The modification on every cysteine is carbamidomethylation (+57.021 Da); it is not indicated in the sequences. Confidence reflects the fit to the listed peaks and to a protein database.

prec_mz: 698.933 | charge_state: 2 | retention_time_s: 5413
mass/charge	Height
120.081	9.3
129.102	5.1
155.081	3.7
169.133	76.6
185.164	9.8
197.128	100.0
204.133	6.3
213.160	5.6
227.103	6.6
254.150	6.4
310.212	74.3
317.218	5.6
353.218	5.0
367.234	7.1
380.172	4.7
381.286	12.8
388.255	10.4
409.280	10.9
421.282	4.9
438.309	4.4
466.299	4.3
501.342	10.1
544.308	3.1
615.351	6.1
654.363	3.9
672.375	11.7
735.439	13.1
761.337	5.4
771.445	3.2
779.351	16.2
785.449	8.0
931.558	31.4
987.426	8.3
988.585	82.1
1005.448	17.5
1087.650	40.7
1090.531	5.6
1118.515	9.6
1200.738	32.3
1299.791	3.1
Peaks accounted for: 204.133 is y2 +GK | 317.218 is y3 +L | 388.255 is y4 +A | 501.342 is y5 +L | 735.439 is y7 +SF | 931.558 is y9 +PV | 988.585 is y10 +G | 1087.650 is y11 +V | 1200.738 is y12 +L | 1299.791 is y13 +V | 197.128 is b2 +PV | 310.212 is b3 +L | 409.280 is b4 +V | 466.299 is b5 +G | 129.102 is y1-H2O | 169.133 is a2 | 381.286 is a4 | 438.309 is a5 | 155.081 is internal-GP | 185.164 is internal-VL-CO | 213.160 is internal-VL | 254.150 is internal-VGP | 353.218 is internal-VGPV | 367.234 is internal-LVGP | 544.308 is internal-PVSFL | 615.351 is internal-PVSFLA | 120.081 is immonium F
Best match: PVLVGPVSFLALGK
Reliability: secure
Modifications: none
Calculated monoisotopic mass: 1395.8490 Da
Explained intensity: 85%
Bond coverage: 10 of 13
Measured neutral mass: 1395.851 Da

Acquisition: Organism of origin: Sordaria macrospora. Cleaved with trypsin.